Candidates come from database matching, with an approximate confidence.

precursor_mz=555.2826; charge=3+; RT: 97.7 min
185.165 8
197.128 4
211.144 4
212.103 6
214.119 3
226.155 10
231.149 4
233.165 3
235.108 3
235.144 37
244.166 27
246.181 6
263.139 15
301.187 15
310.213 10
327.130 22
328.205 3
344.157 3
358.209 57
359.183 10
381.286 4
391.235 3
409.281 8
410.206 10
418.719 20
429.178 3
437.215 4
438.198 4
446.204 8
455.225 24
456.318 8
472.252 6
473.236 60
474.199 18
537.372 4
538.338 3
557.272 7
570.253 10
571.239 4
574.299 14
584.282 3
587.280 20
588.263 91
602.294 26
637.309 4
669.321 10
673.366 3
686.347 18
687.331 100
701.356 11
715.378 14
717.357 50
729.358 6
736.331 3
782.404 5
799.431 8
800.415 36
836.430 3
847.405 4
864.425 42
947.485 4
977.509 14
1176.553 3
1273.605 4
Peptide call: YVKPNDFLVDN(+0.98)GGPK (secure)
Mods: deamidation on N11; Calculated mass: 1662.8253 Da; Mass error: +0.4 ppm; Matched intensity: 77%; Bond coverage: 11 of 14; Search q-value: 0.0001; Protein match: Hemagglutinin-related protein (CT0068, Q8KGA0); Location: 179-193; Species: Chlorobaculum tepidum
Interpreted peaks: {"y2": 244.166, "y3": 301.187, "y4": 358.209, "y5": 473.236, "y6": 588.263, "y7": 687.331, "y8": 800.415, "y9": 947.485, "y11": 1176.553, "y12": 1273.605, "y12^2": 637.309, "y13^2": 701.356, "b2": 263.139, "b3": 391.235, "b6": 717.357, "b6^2": 359.183, "b7": 864.425, "b8": 977.509, "y2-H2O": 226.155, "y6-H2O": 570.253, "y6-NH3": 571.239, "y7-H2O": 669.321, "y8-H2O": 782.404, "b7-NH3": 847.405, "a2": 235.144, "a7": 836.430, "internal-PN": 212.103, "internal-PND": 327.130, "internal-KPND": 455.225, "internal-PNDF": 474.199, "internal-PNDFL": 587.280, "internal-PNDFLV": 686.347}

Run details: The sample was sourced from Chlorobaculum tepidum TLS. Sample conditions: material: whole cell lysate; time: 40 hours post incubation. Cleaved with trypsin. Acquired with HCD fragmentation.